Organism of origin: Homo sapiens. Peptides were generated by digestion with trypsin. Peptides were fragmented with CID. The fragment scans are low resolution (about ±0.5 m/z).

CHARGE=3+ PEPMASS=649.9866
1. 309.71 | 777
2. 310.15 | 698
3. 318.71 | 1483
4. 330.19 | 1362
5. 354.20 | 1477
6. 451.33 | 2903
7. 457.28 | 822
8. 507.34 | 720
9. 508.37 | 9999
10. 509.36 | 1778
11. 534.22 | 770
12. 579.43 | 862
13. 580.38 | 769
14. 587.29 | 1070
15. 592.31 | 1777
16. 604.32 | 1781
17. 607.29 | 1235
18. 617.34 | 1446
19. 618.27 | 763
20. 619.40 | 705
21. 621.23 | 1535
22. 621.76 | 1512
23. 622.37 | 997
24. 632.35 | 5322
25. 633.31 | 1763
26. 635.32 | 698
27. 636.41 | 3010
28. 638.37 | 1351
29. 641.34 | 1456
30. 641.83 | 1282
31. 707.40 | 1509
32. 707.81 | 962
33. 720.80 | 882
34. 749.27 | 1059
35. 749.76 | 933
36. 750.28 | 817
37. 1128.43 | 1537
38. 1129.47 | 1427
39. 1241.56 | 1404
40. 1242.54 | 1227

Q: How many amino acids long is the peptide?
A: A total of 15 residues.

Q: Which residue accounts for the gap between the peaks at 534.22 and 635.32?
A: The distance between the peaks is 101.10, which fits the residue mass of threonine (T), 101.05.

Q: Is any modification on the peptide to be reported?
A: Yes. Modification entry: a TMTpro tag on K15.

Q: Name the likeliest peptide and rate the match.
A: TTDDTTTDNYIAQGK(tmtpro) (prob. 0.99)

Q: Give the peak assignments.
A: 508.37 -> y2+, 636.41 -> y3+, 451.33 -> y1+, 509.36 -> y2+ 13C, 1128.43 -> b10+, 621.23 -> b11++, 707.40 -> y4+, 318.71 -> y3++, 354.20 -> y4++, 617.34 -> b6-H2O+, 1241.56 -> b11+, 607.29 -> a6+ or y8++, 1242.54 -> b11+ 13C, 707.81 -> y10++, 720.80 -> b13++, 534.22 -> b5+, 618.27 -> b6-H2O+ 13C, 635.32 -> b6+

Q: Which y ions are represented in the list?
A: y1, y2, y3, y4 and y10.

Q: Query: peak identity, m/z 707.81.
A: The peak at m/z 707.81 is assigned to y10++, which represents the last 10 residues (TTDNYIAQGK), charge 2+.

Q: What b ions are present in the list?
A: b5, b6, b10, b11 and b13.